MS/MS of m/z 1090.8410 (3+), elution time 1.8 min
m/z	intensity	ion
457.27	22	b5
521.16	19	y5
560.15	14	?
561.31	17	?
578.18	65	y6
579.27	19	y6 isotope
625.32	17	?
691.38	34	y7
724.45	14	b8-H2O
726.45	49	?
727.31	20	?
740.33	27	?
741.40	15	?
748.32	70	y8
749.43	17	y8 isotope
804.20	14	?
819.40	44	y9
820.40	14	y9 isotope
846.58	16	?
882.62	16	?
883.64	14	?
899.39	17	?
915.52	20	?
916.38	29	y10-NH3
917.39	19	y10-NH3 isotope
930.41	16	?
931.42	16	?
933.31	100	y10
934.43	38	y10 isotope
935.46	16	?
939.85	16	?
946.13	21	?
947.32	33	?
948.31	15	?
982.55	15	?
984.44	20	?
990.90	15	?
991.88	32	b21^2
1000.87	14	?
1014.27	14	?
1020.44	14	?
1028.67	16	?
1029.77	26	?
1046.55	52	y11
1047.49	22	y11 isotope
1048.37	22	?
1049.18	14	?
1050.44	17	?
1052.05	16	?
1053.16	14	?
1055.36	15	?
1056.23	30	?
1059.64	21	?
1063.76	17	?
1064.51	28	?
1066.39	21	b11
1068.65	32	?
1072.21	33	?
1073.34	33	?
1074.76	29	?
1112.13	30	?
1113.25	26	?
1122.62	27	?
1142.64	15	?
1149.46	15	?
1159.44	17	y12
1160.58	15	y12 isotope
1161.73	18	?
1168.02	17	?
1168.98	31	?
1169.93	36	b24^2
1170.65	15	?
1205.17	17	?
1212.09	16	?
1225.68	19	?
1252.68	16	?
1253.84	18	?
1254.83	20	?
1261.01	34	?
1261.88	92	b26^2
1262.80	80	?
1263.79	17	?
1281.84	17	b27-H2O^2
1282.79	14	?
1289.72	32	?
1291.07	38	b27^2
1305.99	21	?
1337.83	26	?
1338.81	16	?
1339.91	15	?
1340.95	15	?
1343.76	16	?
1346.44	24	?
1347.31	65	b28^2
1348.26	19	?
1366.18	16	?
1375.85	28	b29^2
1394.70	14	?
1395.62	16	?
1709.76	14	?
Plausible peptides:
#1 AAGEQLATPQVTAEDASASLAELLNAGLGGSDNE (prob. 90%)
Calculated monoisotopic mass: 3269.5535 Da | Precursor error: -16.0 ppm | Backbone bonds with an ion: 11 of 33 | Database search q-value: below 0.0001 | Precursor neutral mass: 3269.501 Da

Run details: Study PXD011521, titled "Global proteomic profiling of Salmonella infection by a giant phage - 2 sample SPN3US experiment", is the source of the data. For digestion, trypsin was used. Tandem mass spectra were obtained on LTQ Orbitrap Velos. The fragment scans are low resolution (about ±0.5 m/z).